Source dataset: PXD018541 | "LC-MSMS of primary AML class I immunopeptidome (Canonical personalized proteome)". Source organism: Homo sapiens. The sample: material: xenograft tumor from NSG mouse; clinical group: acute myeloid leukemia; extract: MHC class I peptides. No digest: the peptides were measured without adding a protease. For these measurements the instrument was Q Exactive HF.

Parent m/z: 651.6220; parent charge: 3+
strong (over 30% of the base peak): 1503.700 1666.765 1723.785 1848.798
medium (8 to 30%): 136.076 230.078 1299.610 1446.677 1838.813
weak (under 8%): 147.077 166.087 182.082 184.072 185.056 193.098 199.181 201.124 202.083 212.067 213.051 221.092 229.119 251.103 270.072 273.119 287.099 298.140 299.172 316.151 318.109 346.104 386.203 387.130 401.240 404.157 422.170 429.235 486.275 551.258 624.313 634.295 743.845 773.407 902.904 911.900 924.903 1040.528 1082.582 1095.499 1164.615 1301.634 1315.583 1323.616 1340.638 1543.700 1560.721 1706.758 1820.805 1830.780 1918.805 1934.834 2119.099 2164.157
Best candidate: NDGYGFGSDRFGRDLNY [very high]
Calculated monoisotopic mass: 1951.8449 Da | Matched intensity: 72% | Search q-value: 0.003
Annotation:
imm(Y) 136.076
y1 182.082
int. GY-CO 193.098
int. DL-CO 201.124
a2 202.083
b2-H2O 212.067
b2-NH3 213.051
int. GY 221.092
int. DL 229.119
b2 230.078
b3-NH3 270.072
b3 287.099
y13-NH3++ 743.845
y8 1040.528
y11 1299.610
y12 1446.677
y13 1503.700
y14 1666.765
y15-NH3 1706.758
y15 1723.785
y16-H2O 1820.805
y16 1838.813